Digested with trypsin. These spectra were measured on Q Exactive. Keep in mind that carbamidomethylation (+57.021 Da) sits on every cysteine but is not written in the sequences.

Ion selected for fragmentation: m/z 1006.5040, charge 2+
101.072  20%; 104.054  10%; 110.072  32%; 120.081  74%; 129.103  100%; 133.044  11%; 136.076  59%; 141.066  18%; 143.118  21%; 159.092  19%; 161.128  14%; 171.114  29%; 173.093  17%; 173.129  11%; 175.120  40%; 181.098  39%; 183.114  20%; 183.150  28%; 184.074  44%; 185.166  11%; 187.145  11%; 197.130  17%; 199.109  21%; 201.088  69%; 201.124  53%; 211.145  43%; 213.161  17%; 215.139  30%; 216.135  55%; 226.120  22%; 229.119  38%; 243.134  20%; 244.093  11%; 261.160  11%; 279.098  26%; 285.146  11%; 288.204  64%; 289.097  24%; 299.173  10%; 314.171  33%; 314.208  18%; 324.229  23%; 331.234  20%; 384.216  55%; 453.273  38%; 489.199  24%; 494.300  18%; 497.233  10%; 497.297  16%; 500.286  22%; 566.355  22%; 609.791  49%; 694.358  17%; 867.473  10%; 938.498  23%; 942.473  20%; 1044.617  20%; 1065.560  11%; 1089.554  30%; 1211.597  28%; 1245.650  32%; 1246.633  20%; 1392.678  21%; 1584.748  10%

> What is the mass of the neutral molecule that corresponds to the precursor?
2010.993 Da; that is (m/z − 1.00728) times 2.

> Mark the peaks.
175.120 = y1 +R; 288.204 = y2 +L; 500.286 = y4 +PD; 694.358 = y6 +GH; 942.473 = y8 +FT; 1089.554 = y9 +F; 1245.650 = y11 +GV; 229.119 = b2 +EV; 489.199 = b4-H2O; 201.124 = a2; 110.072 = imm(H); 120.081 = imm(F); 136.076 = imm(Y)

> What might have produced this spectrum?
EVYDLFGVFFTGHPDLR
Posterior probability: 0.99
Could also be: -

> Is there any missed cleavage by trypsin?
No.

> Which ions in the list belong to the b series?
b2.

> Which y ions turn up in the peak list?
y1, y2, y4, y6, y8, y9 and y11.